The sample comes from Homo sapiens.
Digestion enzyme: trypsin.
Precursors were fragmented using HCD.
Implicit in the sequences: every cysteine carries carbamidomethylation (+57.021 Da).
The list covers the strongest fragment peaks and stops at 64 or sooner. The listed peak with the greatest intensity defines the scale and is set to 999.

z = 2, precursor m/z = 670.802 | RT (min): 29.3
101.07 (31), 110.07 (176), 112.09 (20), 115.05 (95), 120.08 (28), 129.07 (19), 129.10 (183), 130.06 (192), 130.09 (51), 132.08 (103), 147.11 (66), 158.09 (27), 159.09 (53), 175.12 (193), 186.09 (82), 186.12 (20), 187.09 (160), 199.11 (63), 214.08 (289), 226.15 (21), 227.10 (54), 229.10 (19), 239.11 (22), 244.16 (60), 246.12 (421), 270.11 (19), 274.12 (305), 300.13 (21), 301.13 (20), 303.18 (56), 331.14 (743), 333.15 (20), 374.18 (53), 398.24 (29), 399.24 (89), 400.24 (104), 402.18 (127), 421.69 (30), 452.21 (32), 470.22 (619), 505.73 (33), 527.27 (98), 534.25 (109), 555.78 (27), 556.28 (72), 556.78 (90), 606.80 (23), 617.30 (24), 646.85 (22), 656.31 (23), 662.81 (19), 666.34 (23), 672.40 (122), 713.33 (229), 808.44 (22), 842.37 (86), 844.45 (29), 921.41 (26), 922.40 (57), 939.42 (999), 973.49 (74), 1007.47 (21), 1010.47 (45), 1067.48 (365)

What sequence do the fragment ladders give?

The precursor ion at m/z 670.802 carries charge 2+, so its neutral mass is 1339.589 Da.

y ladder (C-terminus first), start = water + proton (19.018):
y1 175.12: +156.10 = R
y2 303.18: +128.06 = Q
y4 527.27: +224.09 = perhaps H + S (order unknown)
y5 656.31: +129.04 = E
y6 713.33: +57.02 = G
y7 842.37: +129.04 = E
y8 939.42: +97.05 = P
y9 1010.47: +71.05 = A
y10 1067.48: +57.01 = G
MH+ minus the last y ion: 273.12 = perhaps C(+57.02) + L/I, or S + W (order unknown)

b ladder, read from the N-terminal end, beginning with a proton (1.007):
b2 274.12: +273.11 = perhaps C(+57.02) + L/I, or S + W (order unknown)
b3 331.14: +57.02 = G
b4 402.18: +71.04 = A

Reading, N- to C-terminus: [gap 273.11]GAPEGE[gap 224.09]QR (unresolved stretches are given as masses).

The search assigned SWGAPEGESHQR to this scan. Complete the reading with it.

273.11 Da is SW, whose residues add up to 273.111.
224.09 Da is SH, whose residues add up to 224.091.
Whole peptide: calculated 1339.591 Da, measured 1339.589.

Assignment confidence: near certain
Fragment annotation: 939.42 -> y8; 331.14 -> b3; 470.22 -> y8^2; 246.12 -> a2; 1067.48 -> y10; 274.12 -> b2; 713.33 -> y6; 175.12 -> y1; 110.07 -> imm(H); 402.18 -> b4; 534.25 -> y10^2; 527.27 -> y4; 842.37 -> y7; 199.11 -> internal PE-28; 922.40 -> y8-17; 303.18 -> y2; 227.10 -> internal PE; 374.18 -> a4; 159.09 -> imm(W); 1010.47 -> y9; 505.73 -> y9^2; 101.07 -> imm(Q); 421.69 -> y7^2; 158.09 -> y1-17; 921.41 -> y8-18; 656.31 -> y5; 112.09 -> imm(R-17); 129.07 -> internal GA